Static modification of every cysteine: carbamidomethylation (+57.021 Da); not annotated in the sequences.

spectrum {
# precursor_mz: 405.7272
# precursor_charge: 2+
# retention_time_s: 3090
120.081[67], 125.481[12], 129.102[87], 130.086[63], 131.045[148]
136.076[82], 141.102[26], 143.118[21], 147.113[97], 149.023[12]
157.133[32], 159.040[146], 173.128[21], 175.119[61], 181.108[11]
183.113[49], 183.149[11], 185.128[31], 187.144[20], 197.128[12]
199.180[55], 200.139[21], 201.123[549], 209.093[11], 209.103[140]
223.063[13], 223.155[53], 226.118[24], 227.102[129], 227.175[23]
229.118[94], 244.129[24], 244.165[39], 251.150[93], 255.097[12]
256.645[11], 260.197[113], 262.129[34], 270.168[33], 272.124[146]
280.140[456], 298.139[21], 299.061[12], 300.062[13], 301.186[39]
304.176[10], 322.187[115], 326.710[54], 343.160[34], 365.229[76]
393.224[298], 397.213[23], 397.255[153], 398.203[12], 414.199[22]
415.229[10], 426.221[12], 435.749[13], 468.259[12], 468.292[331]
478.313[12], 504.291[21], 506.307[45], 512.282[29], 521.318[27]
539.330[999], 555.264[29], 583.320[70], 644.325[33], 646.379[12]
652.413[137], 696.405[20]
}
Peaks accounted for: 147.113 (y1), 260.197 (y2), 397.255 (y3), 468.292 (y4), 539.330 (y5), 270.168 (y5^2+), 652.413 (y6), 326.710 (y6^2+), 159.040 (b1), 272.124 (b2), 343.160 (b3), 414.199 (b4), 129.102 (y1-18), 130.086 (y1-17), 131.045 (a1), 244.129 (a2), 397.213 (precursor-17^2+), 157.133 (internal IA-28), 181.108 (internal AH-28), 185.128 (internal IA), 209.103 (internal AH), 223.155 (internal HI-28), 251.150 (internal HI), 280.140 (internal AAH), 322.187 (internal AHI), 393.224 (internal IAAH)
Suggested sequence: [+43.0058]-DIAAHIK
Confidence: 0.80
Alternatives: n/a

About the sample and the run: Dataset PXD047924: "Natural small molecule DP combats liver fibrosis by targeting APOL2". Derived from Homo sapiens. Sample details: strain: LX-2; material: hepatic stellate cells (live-cell labeling); comparison: 10 µM DP-PT probe versus no-probe control. Protein digestion was performed with trypsin. Measured on Q Exactive (HCD).